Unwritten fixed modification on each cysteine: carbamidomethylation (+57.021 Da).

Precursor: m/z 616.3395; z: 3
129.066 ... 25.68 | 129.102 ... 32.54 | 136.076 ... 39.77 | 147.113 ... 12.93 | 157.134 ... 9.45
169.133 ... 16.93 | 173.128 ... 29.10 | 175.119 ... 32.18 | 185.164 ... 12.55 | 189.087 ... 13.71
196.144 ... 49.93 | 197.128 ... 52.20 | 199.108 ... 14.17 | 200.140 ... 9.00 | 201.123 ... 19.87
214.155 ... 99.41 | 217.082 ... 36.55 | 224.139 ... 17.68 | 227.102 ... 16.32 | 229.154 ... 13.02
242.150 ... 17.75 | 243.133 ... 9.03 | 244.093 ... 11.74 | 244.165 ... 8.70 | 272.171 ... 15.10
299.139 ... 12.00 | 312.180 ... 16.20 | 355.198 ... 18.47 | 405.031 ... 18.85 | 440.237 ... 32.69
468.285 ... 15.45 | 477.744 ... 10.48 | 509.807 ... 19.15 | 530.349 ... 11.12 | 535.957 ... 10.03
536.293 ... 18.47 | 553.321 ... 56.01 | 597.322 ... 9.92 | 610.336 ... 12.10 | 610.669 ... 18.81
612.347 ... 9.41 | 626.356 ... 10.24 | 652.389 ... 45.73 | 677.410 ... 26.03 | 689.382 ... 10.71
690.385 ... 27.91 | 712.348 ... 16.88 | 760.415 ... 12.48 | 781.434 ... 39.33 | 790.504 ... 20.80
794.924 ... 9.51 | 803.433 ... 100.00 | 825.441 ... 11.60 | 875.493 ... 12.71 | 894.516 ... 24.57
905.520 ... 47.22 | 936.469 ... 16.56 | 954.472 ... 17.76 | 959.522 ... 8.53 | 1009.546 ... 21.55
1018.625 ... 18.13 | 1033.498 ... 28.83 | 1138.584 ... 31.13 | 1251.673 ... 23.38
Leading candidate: QIPEKLEDLEVIQHR - 0.99
Modified residues: none; Formula: C81H135N23O26; Theoretical neutral mass: 1845.9949 Da; Intensity explained: 52%; Cleavages seen: 12 of 14; From protein: Spectrin beta chain, non-erythrocytic 1 (SPTBN1, Q01082); Measured neutral mass: 1845.997 Da
Marked peaks: 175.119 y1, 312.180 y2, 440.237 y3, 553.321 y4, 652.389 y5, 781.434 y6, 894.516 y7, 1009.546 y8, 1138.584 y9, 1251.673 y10, 690.385 y11^2+, 803.433 y13^2+, 535.957 y13^3+, 242.150 b2, 536.293 y4-17, 794.924 y13-17^2+, 224.139 b2-18, 936.469 b8-17, 214.155 a2, 610.336 precursor-18^3+, 610.669 precursor-17^3+, 199.108 internal PE-28, 227.102 internal PE, 243.133 internal LE, 355.198 internal PEK, 468.285 internal IPEK, 597.322 internal PEKLE, 712.348 internal PEKLED

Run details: organism=Homo sapiens. Recorded for this sample: material: peripheral blood mononuclear cell nuclear extract; treatment: none (nuclear proteome); extract: nuclear extract, FASP digest; method: label-free, UPS2 spike-in. For these spectra the fragmentation method was HCD.